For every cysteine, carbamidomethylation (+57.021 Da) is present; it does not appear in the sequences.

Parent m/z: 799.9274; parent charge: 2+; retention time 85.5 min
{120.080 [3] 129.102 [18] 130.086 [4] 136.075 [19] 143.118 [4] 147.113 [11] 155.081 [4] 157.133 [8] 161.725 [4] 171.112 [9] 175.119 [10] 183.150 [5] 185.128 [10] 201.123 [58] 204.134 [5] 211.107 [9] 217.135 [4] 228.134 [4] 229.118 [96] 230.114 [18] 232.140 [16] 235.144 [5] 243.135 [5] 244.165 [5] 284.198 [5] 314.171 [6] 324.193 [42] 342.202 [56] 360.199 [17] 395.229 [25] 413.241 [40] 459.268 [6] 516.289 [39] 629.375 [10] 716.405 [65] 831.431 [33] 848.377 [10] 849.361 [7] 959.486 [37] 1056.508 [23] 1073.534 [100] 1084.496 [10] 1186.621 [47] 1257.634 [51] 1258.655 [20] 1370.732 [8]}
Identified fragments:
mz,ion
1073.53,y10
229.12,b2
716.41,y7
201.12,a2
342.20,b3
1186.62,y11
324.19,b3-18
413.24,b4
516.29,y5
959.49,y9
831.43,y8
395.23,b4-18
1056.51,y10-17
360.20,y3
232.14,y2
629.38,y6
175.12,y1
185.13,IA internal
211.11,b2-18
171.11,LG internal
157.13,IA-28 internal
1370.73,y13
459.27,y4
284.20,VIA internal
228.13,IN internal
143.12,LG-28 internal
Peptide candidates:
- EVIAINQDSLGVQGR | 99%
Formula: C67H115N21O24
Calculated monoisotopic mass: 1597.8424 Da
Share of listed intensity explained: 78%
Bonds covered: 13 of 14
Precursor neutral mass: 1597.840 Da
Order not fixed by the main ion series: E1-V2

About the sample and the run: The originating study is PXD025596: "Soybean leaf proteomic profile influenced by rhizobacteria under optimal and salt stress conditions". The specimen is from Glycine max. Sample conditions: material: leaf; setting: growth chamber, vermiculite; time: 28 days after planting. Protein digestion was performed with trypsin. The measurements were made on Q Exactive HF.